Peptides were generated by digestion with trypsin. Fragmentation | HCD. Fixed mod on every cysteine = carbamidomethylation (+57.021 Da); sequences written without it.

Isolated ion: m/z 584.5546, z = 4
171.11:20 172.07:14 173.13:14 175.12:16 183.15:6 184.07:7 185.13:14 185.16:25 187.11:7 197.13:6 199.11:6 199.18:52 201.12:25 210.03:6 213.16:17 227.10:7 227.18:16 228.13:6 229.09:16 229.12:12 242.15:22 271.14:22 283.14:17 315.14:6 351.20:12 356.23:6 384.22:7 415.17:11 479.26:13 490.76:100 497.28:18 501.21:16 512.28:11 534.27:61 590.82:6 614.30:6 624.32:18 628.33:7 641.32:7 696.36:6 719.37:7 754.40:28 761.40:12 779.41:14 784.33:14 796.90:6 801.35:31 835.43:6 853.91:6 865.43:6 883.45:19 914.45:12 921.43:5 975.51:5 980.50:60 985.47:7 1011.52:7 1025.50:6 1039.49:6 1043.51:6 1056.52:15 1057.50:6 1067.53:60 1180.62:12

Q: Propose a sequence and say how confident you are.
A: NNWEKEIAAVISPELEHLDK
Conf.: secure, 99%

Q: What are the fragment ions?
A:
y4	512.28
y5	641.32
y6	754.40
y7	883.45
y8	980.50
y8^2	490.76
y9	1067.53
y9^2	534.27
y10	1180.62
y10^2	590.82
b2	229.09
b3	415.17
b6	801.35
b8	985.47
b9	1056.52
b6-17	784.33
b9-17	1039.49
internal AV	171.11
internal IS-28	173.13
internal IA	185.13
internal VI-28	185.16
internal PE-28	199.11
internal IS	201.12
internal VI	213.16
internal PE	227.10
internal LD	229.12
internal AAV	242.15
internal PELEHL	719.37